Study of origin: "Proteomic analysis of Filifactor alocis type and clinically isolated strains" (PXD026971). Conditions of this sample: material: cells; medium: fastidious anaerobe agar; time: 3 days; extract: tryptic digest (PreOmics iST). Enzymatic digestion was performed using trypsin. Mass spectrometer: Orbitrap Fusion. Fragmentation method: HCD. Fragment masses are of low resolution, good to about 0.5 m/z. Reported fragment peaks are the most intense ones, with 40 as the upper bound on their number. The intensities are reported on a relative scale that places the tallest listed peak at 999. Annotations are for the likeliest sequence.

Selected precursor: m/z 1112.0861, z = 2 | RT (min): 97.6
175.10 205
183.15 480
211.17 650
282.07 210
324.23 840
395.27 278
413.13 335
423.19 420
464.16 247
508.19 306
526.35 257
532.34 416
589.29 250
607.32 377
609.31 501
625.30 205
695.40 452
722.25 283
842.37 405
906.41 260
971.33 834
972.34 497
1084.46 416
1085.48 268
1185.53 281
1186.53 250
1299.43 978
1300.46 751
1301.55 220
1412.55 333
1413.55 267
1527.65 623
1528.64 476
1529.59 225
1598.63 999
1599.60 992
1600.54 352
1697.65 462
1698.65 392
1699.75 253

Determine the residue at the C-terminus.
Arginine, symbol R.

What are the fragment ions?
ion	m/z
y1	175.10
y6	532.34
y7	695.40
y8	842.37
y9	971.33
y10	1084.46
y11	1185.53
y12	1299.43
y13	1412.55
y14	1527.65
y15	1598.63
y16	1697.65
b4	413.13
b5	526.35
b6	625.30
b3-H2O	282.07
b4-H2O	395.27
b5-H2O	508.19
b6-H2O	607.32
b9-H2O	906.41
y9 iso1	972.34
y10 iso1	1085.48
y11 iso1	1186.53
y12 iso1	1300.46
y13 iso1	1413.55
y15 iso1	1599.60
y16 iso1	1698.65

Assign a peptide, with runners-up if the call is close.
TTPILVADINTIEFYGGGSVR
Reliability: confident

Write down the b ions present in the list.
b4, b5 and b6.

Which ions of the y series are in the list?
y1, y6, y7, y8, y9, y10, y11, y12, y13, y14, y15 and y16.